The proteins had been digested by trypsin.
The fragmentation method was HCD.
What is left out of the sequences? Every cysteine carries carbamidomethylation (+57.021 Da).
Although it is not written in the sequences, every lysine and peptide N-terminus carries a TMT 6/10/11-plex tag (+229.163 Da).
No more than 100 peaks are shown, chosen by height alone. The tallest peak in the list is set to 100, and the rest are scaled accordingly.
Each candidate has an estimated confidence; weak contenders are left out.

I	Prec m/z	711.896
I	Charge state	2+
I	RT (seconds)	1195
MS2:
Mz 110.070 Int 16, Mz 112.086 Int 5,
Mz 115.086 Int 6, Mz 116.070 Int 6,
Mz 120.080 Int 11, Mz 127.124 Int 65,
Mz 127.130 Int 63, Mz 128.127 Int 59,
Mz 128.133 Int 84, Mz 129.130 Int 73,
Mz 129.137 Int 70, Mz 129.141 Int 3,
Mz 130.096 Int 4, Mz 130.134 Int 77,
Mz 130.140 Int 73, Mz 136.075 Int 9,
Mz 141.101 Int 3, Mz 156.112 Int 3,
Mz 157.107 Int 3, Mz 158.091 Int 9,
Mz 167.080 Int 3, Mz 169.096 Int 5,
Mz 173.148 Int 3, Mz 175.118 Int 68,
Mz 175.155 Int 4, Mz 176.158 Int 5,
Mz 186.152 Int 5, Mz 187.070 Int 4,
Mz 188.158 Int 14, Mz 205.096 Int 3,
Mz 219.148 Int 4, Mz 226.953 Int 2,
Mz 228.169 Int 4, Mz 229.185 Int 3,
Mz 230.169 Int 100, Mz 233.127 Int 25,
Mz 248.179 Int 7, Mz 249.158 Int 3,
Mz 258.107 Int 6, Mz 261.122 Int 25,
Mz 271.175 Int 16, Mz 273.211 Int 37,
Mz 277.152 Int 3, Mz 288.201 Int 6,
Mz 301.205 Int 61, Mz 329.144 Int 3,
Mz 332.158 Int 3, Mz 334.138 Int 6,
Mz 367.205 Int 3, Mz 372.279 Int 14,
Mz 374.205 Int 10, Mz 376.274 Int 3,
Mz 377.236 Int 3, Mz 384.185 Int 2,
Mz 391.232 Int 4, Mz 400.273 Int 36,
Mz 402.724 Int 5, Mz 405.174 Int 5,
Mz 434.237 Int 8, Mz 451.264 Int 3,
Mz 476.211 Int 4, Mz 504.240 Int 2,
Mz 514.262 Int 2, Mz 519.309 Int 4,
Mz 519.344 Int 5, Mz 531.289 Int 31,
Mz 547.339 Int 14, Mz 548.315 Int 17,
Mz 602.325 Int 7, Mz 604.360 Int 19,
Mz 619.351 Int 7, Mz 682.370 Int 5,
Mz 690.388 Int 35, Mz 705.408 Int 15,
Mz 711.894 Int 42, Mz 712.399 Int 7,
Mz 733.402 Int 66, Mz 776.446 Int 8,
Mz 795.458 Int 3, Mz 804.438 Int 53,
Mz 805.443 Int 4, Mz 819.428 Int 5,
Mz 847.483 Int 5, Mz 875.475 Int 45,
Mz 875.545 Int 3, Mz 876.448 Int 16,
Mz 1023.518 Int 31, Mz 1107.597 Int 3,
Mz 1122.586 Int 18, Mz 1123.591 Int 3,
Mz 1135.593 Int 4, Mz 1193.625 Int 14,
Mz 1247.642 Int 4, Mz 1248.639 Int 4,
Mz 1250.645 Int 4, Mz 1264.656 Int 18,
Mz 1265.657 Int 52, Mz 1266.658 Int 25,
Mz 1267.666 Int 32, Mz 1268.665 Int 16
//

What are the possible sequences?
AVFGEAAPYLR
Match probability: 99%
Lower-ranked matches: none found

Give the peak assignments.
230.169	whole tag
128.133	tag reporter
130.134	tag reporter
130.140	tag reporter
129.130	tag reporter
129.137	tag reporter
175.118	y1
733.402	b5
127.124	tag reporter
127.130	tag reporter
301.205	b1
128.127	tag reporter
804.438	b6
875.475	b7
711.894	precursor++
273.211	a1
400.273	b2
690.388	y6
531.289	y4-NH3
1023.518	y9
233.127	internal-PY-CO
261.122	internal-PY
604.360	b4
1122.586	y10
548.315	y4
876.448	y8
271.175	y2-NH3
705.408	a5
547.339	b3
372.279	a2
120.080	imm. F
374.205	internal-PYL
158.091	y1-NH3
136.075	imm. Y
776.446	a6
434.237	y3-NH3
619.351	y5
602.325	y5-NH3
712.399	precursor++ isotope
334.138	internal-FGE
288.201	y2
258.107	internal-GEA
847.483	a7
405.174	internal-FGEA
112.086	imm. R-NH3
519.344	a3
819.428	y7
169.096	internal-AP
805.443	b6 isotope
187.070	internal-GE
1135.593	b9
157.107	y1-H2O
205.096	internal-FG
1123.591	y10 isotope
332.158	internal-APY
329.144	internal-GEAA
141.101	internal-AP-CO
1107.597	a9
249.158	internal-YL-CO
451.264	y3
277.152	internal-YL
129.141	tag reporter